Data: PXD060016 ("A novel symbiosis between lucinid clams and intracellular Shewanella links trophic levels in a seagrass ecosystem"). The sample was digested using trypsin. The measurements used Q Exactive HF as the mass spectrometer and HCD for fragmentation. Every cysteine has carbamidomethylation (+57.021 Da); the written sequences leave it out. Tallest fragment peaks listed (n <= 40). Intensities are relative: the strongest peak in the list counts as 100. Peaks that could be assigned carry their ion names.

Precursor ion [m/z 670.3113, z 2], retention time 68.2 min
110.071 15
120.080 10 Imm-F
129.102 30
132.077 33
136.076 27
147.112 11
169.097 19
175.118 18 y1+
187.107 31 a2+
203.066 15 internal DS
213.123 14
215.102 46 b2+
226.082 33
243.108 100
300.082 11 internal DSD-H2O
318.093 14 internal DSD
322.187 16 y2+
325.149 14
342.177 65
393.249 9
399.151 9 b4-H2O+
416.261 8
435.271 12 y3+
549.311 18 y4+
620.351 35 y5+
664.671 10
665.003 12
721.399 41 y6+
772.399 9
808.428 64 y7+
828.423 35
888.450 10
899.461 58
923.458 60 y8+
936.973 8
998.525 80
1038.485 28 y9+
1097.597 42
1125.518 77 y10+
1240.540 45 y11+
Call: VDSDDSTANLFR (99%)
Molecular formula: C55H86N16O23
Calculated monoisotopic mass: 1338.6052 Da
Precursor mass error: +2.1 ppm
Share of listed intensity explained: 46%
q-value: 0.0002
Residues the ladder does not order: none